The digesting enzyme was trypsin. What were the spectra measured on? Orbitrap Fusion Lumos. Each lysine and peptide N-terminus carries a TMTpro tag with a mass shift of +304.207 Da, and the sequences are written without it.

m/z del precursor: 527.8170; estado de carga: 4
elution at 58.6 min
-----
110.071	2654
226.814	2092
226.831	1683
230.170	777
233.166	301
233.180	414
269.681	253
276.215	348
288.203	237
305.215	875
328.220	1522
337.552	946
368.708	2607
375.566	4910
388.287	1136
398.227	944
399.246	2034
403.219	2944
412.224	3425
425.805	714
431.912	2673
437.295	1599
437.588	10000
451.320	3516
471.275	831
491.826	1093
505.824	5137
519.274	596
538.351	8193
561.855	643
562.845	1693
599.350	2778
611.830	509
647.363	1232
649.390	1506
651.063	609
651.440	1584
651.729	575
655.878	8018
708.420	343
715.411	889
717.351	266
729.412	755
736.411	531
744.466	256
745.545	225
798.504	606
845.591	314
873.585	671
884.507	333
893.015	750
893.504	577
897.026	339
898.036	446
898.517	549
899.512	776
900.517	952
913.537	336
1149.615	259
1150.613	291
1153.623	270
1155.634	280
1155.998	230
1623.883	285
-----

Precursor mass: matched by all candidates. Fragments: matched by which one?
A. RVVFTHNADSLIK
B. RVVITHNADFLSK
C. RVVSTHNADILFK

Pick B, RVVITHNADFLSK. The b and y ions that match come to 1 for A, 16 for B and 2 for C.

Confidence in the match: confident, 99%
Peak annotations:
- 110.071: imm(H)
- 269.681: y2++
- 305.215: whole tag
- 337.552: b6+++
- 375.566: b7+++
- 399.246: b8+++
- 437.295: b5++
- 437.588: b9+++
- 451.320: y1+
- 505.824: b6++
- 538.351: y2+
- 562.845: b7++
- 647.363: b9-NH3++
- 651.440: y3+
- 655.878: b9++
- 729.412: b10++
- 798.504: y4+
- 845.591: a5+
- 873.585: b5+
- 913.537: y5+